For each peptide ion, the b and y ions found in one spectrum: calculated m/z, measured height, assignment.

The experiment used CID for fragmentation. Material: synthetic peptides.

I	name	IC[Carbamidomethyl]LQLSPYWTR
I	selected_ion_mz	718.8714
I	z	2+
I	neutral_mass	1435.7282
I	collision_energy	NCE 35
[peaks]
274.122 20 = b2 / 276.167 6 = y2 / 387.206 12 = b3 / 462.246 8 = y3 / 515.265 26 = b4 / 582.314 4 = y9^2 /
625.309 3 = y4 / 628.349 35 = b5 / 662.329 4 = y10^2 / 722.362 38 = y5 / 809.394 100 = y6 / 922.478 44 = y7 /
975.497 4 = b8 / 1050.537 31 = y8 / 1161.576 6 = b9 / 1163.621 41 = y9 / 1262.624 2 = b10
END

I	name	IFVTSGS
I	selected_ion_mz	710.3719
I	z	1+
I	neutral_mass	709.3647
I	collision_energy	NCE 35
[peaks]
250.103 3 = y3 / 261.160 15 = b2 / 351.151 58 = y4 / 360.228 15 = b3 / 450.219 37 = y5 / 461.276 52 = b4 /
548.308 45 = b5 / 597.288 9 = y6 / 605.329 100 = b6
END

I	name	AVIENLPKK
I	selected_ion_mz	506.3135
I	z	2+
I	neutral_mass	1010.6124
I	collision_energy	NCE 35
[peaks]
147.113 1 = y1 / 171.113 11 = b2 / 243.176 6 = y4^2 / 275.208 2 = y2 / 284.197 6 = b3 / 364.719 1 = y6^2 /
372.261 24 = y3 / 413.239 5 = b4 / 421.261 100 = y7^2 / 470.795 10 = y8^2 / 485.345 8 = y4 / 527.282 3 = b5 /
599.388 25 = y5 / 640.366 10 = b6 / 728.430 37 = y6 / 841.514 58 = y7 / 865.514 2 = b8
END

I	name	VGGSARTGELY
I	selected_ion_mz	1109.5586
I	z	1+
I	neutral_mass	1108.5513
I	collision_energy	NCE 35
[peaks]
372.188 1 = b5 / 528.289 12 = b6 / 629.337 3 = b7 / 686.358 8 = b8 / 738.378 5 = y6 / 809.415 8 = y7 /
815.401 100 = b9 / 896.447 4 = y8 / 928.485 36 = b10 / 953.469 14 = y9 / 1010.490 3 = y10
END

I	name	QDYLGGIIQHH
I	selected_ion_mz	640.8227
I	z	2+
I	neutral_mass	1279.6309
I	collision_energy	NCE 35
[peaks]
407.156 25 = b3 / 421.194 12 = y3 / 519.280 75 = y9^2 / 520.240 12 = b4 / 534.278 75 = y4 / 563.288 25 = b10^2 /
577.262 12 = b5 / 704.384 25 = y6 / 761.405 100 = y7 / 874.489 25 = y8 / 1037.553 12 = y9
END

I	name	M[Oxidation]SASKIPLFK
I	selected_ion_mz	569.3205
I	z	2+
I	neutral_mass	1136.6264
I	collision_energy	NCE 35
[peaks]
235.075 21 = b2 / 294.181 22 = y2 / 306.112 13 = b3 / 366.191 2 = b7^2 / 393.144 7 = b4 / 407.265 4 = y3 /
416.768 3 = y7^2 / 422.733 2 = b8^2 / 452.287 13 = y8^2 / 496.268 10 = b9^2 / 504.318 100 = y4 / 521.239 11 = b5 /
617.402 37 = y5 / 634.323 43 = b6 / 731.376 2 = b7 / 745.497 18 = y6 / 832.529 51 = y7 / 844.460 27 = b8 /
903.566 28 = y8 / 990.598 7 = y9 / 991.528 29 = b9
END

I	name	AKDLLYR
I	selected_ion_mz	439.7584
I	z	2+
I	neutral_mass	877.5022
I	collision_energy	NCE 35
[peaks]
175.119 4 = y1 / 200.139 18 = b2 / 315.166 8 = b3 / 338.182 13 = y2 / 404.240 22 = y6^2 / 428.250 12 = b4 /
451.266 16 = y3 / 541.334 11 = b5 / 564.350 33 = y4 / 679.377 100 = y5 / 704.398 3 = b6
END

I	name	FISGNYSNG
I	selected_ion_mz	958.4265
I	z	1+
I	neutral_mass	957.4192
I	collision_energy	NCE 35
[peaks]
348.192 2 = b3 / 405.213 6 = b4 / 440.178 5 = y4 / 519.256 13 = b5 / 554.221 5 = y5 / 611.242 16 = y6 /
682.320 63 = b6 / 698.274 100 = y7 / 769.352 37 = b7 / 811.358 11 = y8 / 883.394 55 = b8
END

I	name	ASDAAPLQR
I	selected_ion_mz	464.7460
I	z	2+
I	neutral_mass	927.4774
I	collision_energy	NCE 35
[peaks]
159.076 8 = b2 / 175.119 5 = y1 / 257.161 1 = y4^2 / 274.103 13 = b3 / 303.178 2 = y2 / 328.198 1 = y6^2 /
345.140 14 = b4 / 385.711 14 = y7^2 / 416.178 53 = b5 / 429.227 2 = y8^2 / 513.230 100 = b6 / 584.352 30 = y5 /
655.389 13 = y6 / 754.373 3 = b8 / 770.416 22 = y7
END

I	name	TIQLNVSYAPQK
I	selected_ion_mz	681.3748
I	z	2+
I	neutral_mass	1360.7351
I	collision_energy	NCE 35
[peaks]
215.139 5 = b2 / 275.171 2 = y2 / 343.198 16 = b3 / 372.224 60 = y3 / 443.261 57 = y4 / 456.282 12 = b4 /
570.325 10 = b5 / 574.309 100 = y10^2 / 606.325 23 = y5 / 630.851 4 = y11^2 / 669.393 31 = b6 / 693.357 74 = y6 /
756.425 9 = b7 / 792.425 23 = y7 / 906.468 45 = y8 / 919.488 19 = b8 / 990.525 41 = b9 / 1019.552 30 = y9 /
1147.611 27 = y10 / 1215.637 6 = b11
END

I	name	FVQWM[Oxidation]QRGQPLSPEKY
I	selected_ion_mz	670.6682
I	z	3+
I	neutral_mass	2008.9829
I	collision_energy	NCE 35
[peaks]
247.144 8 = b2 / 268.639 1 = y4^2 / 310.176 3 = y2 / 312.155 1 = y5^2 / 368.697 2 = y6^2 / 375.203 10 = b3 /
417.224 10 = y7^2 / 439.219 1 = y3 / 496.742 10 = b7^2 / 509.764 3 = y9^2 / 525.253 5 = b8^2 / 536.271 16 = y4 /
561.282 9 = b4 / 587.814 7 = y10^2 / 589.282 37 = b9^2 / 623.304 13 = y5 / 637.809 9 = b10^2 / 651.844 11 = y11^2 /
694.351 11 = b11^2 / 708.317 7 = b5 / 725.361 20 = y12^2 / 736.388 3 = y6 / 737.867 8 = b12^2 / 786.393 7 = b13^2 /
818.401 76 = y13^2 / 833.440 43 = y7 / 836.376 3 = b6 / 850.914 12 = b14^2 / 882.430 100 = y14^2 / 914.962 23 = b15^2 /
931.965 8 = y15^2 / 961.499 2 = y8 / 1018.520 4 = y9 / 1049.499 1 = b8 / 1177.557 8 = b9
END

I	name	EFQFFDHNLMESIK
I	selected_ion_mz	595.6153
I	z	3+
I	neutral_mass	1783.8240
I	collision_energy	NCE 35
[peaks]
304.160 1 = y5^2 / 347.229 1 = y3 / 476.271 7 = y4 / 486.253 4 = y8^2 / 543.766 26 = y9^2 / 607.312 21 = y5 /
617.300 60 = y10^2 / 690.834 100 = y11^2 / 720.396 1 = y6 / 754.864 15 = y12^2
END

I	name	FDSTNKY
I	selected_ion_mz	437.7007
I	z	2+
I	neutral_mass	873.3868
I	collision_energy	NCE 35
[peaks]
182.081 31 = y1 / 263.103 64 = b2 / 310.176 5 = y2 / 347.164 13 = b6^2 / 350.135 6 = b3 / 364.167 1 = y6^2 /
424.219 8 = y3 / 525.267 10 = y4 / 565.225 6 = b5 / 612.299 100 = y5 / 693.320 24 = b6 / 727.326 13 = y6
END